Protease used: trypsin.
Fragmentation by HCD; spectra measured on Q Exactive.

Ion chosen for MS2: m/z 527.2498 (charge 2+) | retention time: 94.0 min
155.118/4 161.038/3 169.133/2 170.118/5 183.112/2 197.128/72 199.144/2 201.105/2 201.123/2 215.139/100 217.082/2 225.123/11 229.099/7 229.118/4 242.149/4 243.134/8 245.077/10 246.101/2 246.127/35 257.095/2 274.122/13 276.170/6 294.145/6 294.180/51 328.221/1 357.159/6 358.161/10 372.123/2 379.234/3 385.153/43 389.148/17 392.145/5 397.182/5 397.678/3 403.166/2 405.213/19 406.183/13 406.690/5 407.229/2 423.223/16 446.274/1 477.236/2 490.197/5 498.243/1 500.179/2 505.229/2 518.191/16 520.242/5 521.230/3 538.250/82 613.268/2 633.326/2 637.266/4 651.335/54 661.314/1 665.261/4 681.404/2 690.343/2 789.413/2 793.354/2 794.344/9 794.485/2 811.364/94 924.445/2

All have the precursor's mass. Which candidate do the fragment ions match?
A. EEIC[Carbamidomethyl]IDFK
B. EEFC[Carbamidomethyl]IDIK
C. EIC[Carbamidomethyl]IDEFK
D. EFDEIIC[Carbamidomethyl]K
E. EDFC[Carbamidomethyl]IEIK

Final answer: C, EIC[Carbamidomethyl]IDEFK. How many b and y ions match? 2 for A, 1 for B, 9 for C, 2 for D and 5 for E.

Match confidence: 99%
What each peak is:
m/z 294.180: y2
m/z 423.223: y3
m/z 538.250: y4
m/z 651.335: y5
m/z 811.364: y6
m/z 406.183: y6++
m/z 924.445: y7
m/z 243.134: b2
m/z 403.166: b3
m/z 276.170: y2-H2O
m/z 405.213: y3-H2O
m/z 520.242: y4-H2O
m/z 633.326: y5-H2O
m/z 793.354: y6-H2O
m/z 794.344: y6-NH3
m/z 397.182: y6-H2O++
m/z 225.123: b2-H2O
m/z 385.153: b3-H2O
m/z 498.243: b4-H2O
m/z 613.268: b5-H2O
m/z 215.139: a2
m/z 201.123: int(ID-CO)
m/z 217.082: int(DE-CO)
m/z 229.118: int(ID)
m/z 245.077: int(DE)
m/z 246.127: int(IC[Carbamidomethyl]-CO)
m/z 274.122: int(IC[Carbamidomethyl])
m/z 358.161: int(IDE)
m/z 389.148: int(C[Carbamidomethyl]ID)
m/z 392.145: int(DEF)
m/z 505.229: int(IDEF)
m/z 518.191: int(C[Carbamidomethyl]IDE)